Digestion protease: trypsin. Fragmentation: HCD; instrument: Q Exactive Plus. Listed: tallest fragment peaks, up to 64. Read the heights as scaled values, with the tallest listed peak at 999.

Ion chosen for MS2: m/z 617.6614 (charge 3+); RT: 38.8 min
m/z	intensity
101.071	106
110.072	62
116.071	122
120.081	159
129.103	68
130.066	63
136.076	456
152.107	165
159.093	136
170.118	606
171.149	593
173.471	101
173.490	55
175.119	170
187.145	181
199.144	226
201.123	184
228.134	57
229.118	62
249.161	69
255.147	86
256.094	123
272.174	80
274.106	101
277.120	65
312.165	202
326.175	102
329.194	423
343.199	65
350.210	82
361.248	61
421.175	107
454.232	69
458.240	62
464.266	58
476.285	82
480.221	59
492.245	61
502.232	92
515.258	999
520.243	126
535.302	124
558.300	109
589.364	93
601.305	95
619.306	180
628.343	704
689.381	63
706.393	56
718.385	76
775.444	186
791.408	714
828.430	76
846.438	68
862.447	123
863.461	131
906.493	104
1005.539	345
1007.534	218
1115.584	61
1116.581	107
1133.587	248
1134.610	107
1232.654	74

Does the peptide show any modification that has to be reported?
Yes, it is modified: hydroxyisobutyrylation on K9.

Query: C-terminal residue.
Arginine, symbol R.

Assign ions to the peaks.
175.119 y1 +R; 272.174 y2 +P; 329.194 y3 +G; 458.240 y4 +E; 515.258 y5 +G; 628.343 y6 +L; 791.408 y7 +Y; 1005.539 y8 +K(+86.04); 1133.587 y9 +Q; 1232.654 y10 +V; 199.144 b2 +VV; 343.199 b4 +GS; 619.306 b6 +EF; 718.385 b7 +V; 846.438 b8 +Q; 255.147 y2-17; 312.165 y3-17; 1115.584 y9-18; 1116.581 y9-17; 558.300 y9-18^2; 454.232 b5-18; 601.305 b6-18; 828.430 b8-18; 171.149 a2; 228.134 internal-VQ; 256.094 internal-GSE-18; 274.106 internal-GSE; 277.120 internal-EF; 421.175 internal-GSEF; 101.071 imm Q; 120.081 imm F; 136.076 imm Y

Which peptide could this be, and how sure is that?
1. VVGSEFVQK(+86.04)YLGEGPR, probability 0.90

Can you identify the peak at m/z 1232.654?
Assignment for m/z 1232.654: y10, i.e. the last 10 residues (VQKYLGEGPR), charge 1+.

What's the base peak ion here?
The ion observed at m/z 515.258 is y5. It represents the last 5 residues (GEGPR), charge 1+.

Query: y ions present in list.
y1, y2, y3, y4, y5, y6, y7, y8, y9 and y10.